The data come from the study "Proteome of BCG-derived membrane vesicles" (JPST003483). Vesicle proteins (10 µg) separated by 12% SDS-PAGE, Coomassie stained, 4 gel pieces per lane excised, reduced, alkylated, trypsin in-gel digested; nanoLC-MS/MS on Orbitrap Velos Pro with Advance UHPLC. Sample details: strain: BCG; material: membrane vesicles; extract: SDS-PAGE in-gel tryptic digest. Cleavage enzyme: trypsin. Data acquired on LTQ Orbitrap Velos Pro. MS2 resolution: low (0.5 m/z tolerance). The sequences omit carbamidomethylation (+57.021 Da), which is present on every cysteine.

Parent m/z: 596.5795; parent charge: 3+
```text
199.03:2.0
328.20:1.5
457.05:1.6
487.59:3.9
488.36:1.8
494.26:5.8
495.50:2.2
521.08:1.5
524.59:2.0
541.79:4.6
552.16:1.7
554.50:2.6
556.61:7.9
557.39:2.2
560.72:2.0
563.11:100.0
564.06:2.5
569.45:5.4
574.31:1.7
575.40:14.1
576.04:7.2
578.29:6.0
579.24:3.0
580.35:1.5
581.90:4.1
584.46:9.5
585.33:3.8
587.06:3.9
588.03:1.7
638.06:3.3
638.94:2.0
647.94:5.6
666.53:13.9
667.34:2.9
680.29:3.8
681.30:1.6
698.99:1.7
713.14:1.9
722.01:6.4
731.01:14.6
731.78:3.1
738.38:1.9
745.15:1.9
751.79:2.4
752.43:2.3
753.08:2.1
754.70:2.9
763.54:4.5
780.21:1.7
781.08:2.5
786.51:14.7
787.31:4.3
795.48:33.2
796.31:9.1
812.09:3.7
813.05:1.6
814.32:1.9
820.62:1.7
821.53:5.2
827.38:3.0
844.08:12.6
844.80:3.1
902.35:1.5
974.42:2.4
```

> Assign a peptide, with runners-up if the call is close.
TPEEGYHFM(ox)ADMTDK
Est. probability: 0.99
Could also be: none

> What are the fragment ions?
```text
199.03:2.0 ?
328.20:1.5 ?
457.05:1.6 ?
487.59:3.9 ?
488.36:1.8 ?
494.26:5.8 y_4+
495.50:2.2 ?
521.08:1.5 ?
524.59:2.0 ?
541.79:4.6 ?
552.16:1.7 ?
554.50:2.6 ?
556.61:7.9 ?
557.39:2.2 ?
560.72:2.0 ?
563.11:100.0 y_14+++
564.06:2.5 ?
569.45:5.4 ?
574.31:1.7 ?
575.40:14.1 ?
576.04:7.2 ?
578.29:6.0 ?
579.24:3.0 ?
580.35:1.5 ?
581.90:4.1 ?
584.46:9.5 ?
585.33:3.8 ?
587.06:3.9 ?
588.03:1.7 ?
638.06:3.3 y_10++
638.94:2.0 ?
647.94:5.6 b_11++
666.53:13.9 y_11++
667.34:2.9 ?
680.29:3.8 y_6+
681.30:1.6 y_6+ 13C
698.99:1.7 ?
713.14:1.9 ?
722.01:6.4 ?
731.01:14.6 y_12++
731.78:3.1 ?
738.38:1.9 ?
745.15:1.9 ?
751.79:2.4 ?
752.43:2.3 ?
753.08:2.1 ?
754.70:2.9 ?
763.54:4.5 ?
780.21:1.7 ?
781.08:2.5 ?
786.51:14.7 y_13-H2O++
787.31:4.3 ?
795.48:33.2 y_13++
796.31:9.1 ?
812.09:3.7 ?
813.05:1.6 ?
814.32:1.9 ?
820.62:1.7 ?
821.53:5.2 b_14++
827.38:3.0 y_7+
844.08:12.6 y_14++
844.80:3.1 ?
902.35:1.5 ?
974.42:2.4 y_8+
```

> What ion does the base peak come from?
The peak at m/z 563.11 comes from y_14+++, that is, the last 14 residues (PEEGYHFMADMTDK), charge 3+.